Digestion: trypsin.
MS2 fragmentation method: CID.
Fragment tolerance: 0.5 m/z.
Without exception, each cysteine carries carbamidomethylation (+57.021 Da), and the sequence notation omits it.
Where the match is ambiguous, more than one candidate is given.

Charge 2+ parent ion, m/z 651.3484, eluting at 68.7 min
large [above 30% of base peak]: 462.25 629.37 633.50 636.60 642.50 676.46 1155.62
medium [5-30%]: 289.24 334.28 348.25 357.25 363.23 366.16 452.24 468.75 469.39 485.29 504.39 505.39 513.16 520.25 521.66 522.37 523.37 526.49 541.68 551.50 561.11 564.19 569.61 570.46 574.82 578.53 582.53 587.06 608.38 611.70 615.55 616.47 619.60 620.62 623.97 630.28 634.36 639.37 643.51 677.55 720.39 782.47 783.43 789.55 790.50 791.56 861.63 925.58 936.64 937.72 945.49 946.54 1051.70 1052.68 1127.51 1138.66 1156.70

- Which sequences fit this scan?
  YSDFIRYPIK (99%)

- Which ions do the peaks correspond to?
  y3 (357.25); y4 (520.25); y5 (676.46); y6 (789.55); y7 (936.64); y8 (1051.70); y8 2+ (526.49); b3 (366.16); b4 (513.16); b6 (782.47); b7 (945.49); b9 (1155.62); b9 2+ (578.53); b3-H2O (348.25); b5-H2O (608.38); a4 (485.29); prec-H2O 2+ (642.50); y5 M+1 (677.55); b6 M+1 (783.43); y6 M+1 (790.50); y7 M+1 (937.72); b7 M+1 (946.54); y8 M+1 (1052.68); b9 M+1 (1156.70)